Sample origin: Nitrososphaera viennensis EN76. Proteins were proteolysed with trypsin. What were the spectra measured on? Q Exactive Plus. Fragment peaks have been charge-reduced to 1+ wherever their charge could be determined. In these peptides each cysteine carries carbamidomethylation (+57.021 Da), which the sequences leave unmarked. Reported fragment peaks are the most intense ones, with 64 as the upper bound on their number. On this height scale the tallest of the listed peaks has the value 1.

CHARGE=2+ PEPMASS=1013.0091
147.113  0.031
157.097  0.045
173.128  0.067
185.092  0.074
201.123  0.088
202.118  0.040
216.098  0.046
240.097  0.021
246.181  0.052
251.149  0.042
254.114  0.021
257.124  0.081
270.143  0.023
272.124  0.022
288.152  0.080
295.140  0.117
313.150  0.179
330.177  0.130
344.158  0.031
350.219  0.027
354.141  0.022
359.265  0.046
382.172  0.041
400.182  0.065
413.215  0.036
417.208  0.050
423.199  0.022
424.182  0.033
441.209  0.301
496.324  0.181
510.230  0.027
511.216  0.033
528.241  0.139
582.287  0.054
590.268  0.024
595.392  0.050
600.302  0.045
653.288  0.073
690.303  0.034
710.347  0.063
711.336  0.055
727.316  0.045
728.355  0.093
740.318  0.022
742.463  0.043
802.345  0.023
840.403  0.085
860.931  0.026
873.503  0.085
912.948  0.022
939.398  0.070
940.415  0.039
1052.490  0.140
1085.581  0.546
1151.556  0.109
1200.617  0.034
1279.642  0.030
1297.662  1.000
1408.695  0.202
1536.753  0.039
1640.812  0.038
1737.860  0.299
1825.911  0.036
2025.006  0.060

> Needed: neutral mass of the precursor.
2024.004 Da; that is (m/z − 1.00728) times 2.

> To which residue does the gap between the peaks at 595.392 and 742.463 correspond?
The gap comes to 147.071. The residue that fits is phenylalanine (F), residue mass 147.068.

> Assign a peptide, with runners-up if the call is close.
SLSPSQQPDPDMFVHIVK
Conf.: 0.99

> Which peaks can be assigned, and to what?
147.11 [y1] | 157.10 [internal-SP-28] | 173.13 [a2] | 185.09 [internal-SP] | 201.12 [b2] | 216.10 [internal-SQ] | 246.18 [y2] | 251.15 [internal-HI] | 254.11 [internal-SPS-18] | 257.12 [internal-QQ] | 270.14 [b3-18] | 272.12 [internal-SPS] | 288.15 [b3] | 295.14 [internal-PSQ-18] | 313.15 [internal-PSQ] | 344.16 [internal-SQQ] | 350.22 [internal-VHI] | 359.27 [y3] | 400.18 [internal-SPSQ] | 441.21 [internal-PSQQ] | 496.32 [y4] | 582.29 [b6-18] | 590.27 [internal-PDMFV] | 595.39 [y5] | 600.30 [b6] | 653.29 [internal-PSQQPD] | 710.35 [b7-18] | 711.34 [b7-17] | 728.36 [b7] | 742.46 [y6] | 873.50 [y7] | 912.95 [y16^2] | 1085.58 [y9] | 1200.62 [y10] | 1279.64 [y11-18] | 1297.66 [y11] | 1408.70 [y12-17] | 1536.75 [y13-17] | 1640.81 [y14] | 1737.86 [y15] | 2025.01 [prec]